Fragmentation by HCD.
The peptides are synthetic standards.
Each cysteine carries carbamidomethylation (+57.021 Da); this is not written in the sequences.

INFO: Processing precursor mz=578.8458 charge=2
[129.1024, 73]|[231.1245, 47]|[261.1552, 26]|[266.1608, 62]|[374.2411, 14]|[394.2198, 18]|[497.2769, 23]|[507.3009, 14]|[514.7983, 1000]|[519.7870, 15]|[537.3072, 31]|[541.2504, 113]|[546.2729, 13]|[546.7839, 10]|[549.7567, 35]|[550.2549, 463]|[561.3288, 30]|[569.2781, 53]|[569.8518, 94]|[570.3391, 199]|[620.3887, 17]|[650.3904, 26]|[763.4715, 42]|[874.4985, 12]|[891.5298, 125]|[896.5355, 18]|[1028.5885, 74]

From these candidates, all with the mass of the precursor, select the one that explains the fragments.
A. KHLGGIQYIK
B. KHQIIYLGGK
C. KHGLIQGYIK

(B)
Matched b and y ion counts: 4 for A, 13 for B and 4 for C.

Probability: 99%
Assigned peaks: 514.80 -> y9++, 891.53 -> y8+, 1028.59 -> y9+, 129.10 -> y1-H2O+, 266.16 -> b2+, 763.47 -> y7+, 537.31 -> y5+, 261.16 -> y3+, 650.39 -> y6+, 497.28 -> b9-NH3++, 896.54 -> b7+, 394.22 -> b3+, 620.39 -> b5+, 374.24 -> y4+, 507.30 -> b4+, 874.50 -> y8-NH3+